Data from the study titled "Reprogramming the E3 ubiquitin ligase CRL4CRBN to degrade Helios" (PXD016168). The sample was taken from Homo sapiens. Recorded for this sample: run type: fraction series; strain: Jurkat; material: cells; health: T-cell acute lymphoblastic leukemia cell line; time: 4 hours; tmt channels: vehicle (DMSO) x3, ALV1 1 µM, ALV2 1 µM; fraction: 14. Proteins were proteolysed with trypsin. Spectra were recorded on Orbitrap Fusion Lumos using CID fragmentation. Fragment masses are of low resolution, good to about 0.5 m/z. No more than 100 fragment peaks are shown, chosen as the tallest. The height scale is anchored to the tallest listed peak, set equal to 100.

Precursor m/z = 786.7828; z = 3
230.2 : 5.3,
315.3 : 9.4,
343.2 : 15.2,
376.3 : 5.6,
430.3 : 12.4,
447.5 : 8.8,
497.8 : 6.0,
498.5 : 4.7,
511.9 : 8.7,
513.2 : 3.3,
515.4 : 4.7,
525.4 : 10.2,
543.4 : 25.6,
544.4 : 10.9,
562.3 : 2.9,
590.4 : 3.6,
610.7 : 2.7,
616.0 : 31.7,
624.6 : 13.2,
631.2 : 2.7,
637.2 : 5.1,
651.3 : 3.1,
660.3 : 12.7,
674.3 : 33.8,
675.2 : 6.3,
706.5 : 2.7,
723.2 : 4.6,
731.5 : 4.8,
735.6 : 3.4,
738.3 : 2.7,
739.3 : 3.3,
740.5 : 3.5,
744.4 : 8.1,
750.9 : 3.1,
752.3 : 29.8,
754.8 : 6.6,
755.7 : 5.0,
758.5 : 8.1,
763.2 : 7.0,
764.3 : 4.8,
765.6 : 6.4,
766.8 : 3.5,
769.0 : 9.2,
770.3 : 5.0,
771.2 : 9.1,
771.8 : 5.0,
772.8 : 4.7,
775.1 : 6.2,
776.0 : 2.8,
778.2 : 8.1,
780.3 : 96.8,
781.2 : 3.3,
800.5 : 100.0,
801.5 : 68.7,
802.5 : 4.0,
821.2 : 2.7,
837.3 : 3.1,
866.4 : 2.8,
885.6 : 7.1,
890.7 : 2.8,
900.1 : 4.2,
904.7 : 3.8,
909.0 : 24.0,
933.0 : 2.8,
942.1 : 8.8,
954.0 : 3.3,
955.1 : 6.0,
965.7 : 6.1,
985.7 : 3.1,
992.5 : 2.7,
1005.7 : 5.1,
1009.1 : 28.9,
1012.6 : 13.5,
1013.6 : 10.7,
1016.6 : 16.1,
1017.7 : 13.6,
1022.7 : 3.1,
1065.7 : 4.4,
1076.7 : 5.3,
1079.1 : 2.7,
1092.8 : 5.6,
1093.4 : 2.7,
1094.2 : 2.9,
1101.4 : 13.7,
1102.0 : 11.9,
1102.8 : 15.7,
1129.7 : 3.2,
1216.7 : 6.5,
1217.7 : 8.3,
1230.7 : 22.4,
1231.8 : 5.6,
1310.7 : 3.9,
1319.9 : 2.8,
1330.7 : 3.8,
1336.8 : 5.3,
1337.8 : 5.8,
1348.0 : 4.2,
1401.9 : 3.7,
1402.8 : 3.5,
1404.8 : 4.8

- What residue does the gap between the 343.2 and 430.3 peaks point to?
  The spacing comes out at 87.1. That corresponds to serine (S), residue mass 87.0.

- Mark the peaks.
  590.4  y5
800.5  y7
1012.6  y9
1336.8  y12
343.2  b1
430.3  b2
543.4  b3
447.5  b6(2+)
1022.7  b7
511.9  b7(2+)
624.6  b9(2+)
674.3  b10(2+)
780.3  b12(2+)
1092.8  b18(2+)
525.4  b3-H2O
1005.7  b7-NH3
1230.7  b9-NH3
771.2  b12-H2O(2+)
315.3  a1
515.4  a3
544.4  b3 13C
1013.6  y9 13C
1231.8  b9-NH3 13C

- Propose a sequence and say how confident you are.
  1. (tmt)-LSLPPREPQVPDPLLSSQR [0.98]